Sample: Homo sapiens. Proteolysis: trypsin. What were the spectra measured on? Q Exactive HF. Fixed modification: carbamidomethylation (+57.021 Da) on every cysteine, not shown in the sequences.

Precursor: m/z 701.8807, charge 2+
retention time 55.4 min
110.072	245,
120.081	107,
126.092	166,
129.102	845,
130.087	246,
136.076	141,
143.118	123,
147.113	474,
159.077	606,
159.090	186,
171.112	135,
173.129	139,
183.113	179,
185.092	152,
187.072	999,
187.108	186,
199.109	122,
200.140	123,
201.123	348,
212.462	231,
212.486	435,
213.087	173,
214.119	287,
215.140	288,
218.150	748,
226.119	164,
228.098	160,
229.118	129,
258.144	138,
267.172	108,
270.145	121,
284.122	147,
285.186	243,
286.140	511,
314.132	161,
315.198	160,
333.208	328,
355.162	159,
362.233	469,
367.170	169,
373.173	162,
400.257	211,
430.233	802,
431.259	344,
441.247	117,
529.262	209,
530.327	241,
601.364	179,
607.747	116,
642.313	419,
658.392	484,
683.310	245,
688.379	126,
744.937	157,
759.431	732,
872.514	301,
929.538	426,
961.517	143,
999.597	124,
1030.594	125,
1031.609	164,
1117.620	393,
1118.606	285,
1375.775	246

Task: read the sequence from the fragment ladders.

Precursor m/z 701.8807 at 2+ works out to 1401.747 Da neutral mass.

Stepping through the y ions from the C-terminus, beginning from water plus a proton (19.018):
y1 147.113: +128.095 = K
y2 218.150: +71.037 = A
y4 431.259: +213.109 = a gap consistent with G + R, or N + V
y5 530.327: +99.068 = V
y6 601.364: +71.037 = A
y7 658.392: +57.028 = G
y8 759.431: +101.039 = T
y9 872.514: +113.083 = L/I
y10 929.538: +57.024 = G
y11 1030.594: +101.056 = T
y12 1117.620: +87.026 = S
Subtract the last y ion from the whole peptide (MH+): 285.13 = a gap consistent with E + R, or V + W

b-ion series, N-terminus onward, starting at 1.007 (a proton):
b 187.072: +186.065 = a gap consistent with W, or A + D, or E + G
b 286.140: +99.068 = V
b 373.173: +87.033 = S

The steps fix <186.065>VSTGLTGAV<213.109>AK, where a mass stands for residues that they leave open. Each L may be isoleucine.

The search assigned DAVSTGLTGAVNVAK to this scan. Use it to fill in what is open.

Gap 186.065 -> DA (186.064)
Gap 213.109 -> NV (213.111)
Its calculated mass is 1401.746 Da, and the precursor gives 1401.747.

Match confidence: 99%
Marked peaks: 147.113 y1 +K | 218.150 y2 +A | 431.259 y4 +NV | 530.327 y5 +V | 601.364 y6 +A | 658.392 y7 +G | 759.431 y8 +T | 872.514 y9 +L | 929.538 y10 +G | 1030.594 y11 +T | 1117.620 y12 +S | 187.072 b2 +DA | 286.140 b3 +V | 373.173 b4 +S | 129.102 y1-H2O | 130.087 y1-NH3 | 200.140 y2-H2O | 201.123 y2-NH3 | 355.162 b4-H2O | 159.077 a2 | 258.144 a3 | 143.118 AV-CO internal | 171.112 AV internal | 187.108 VS internal | 214.119 VN internal | 215.140 LT internal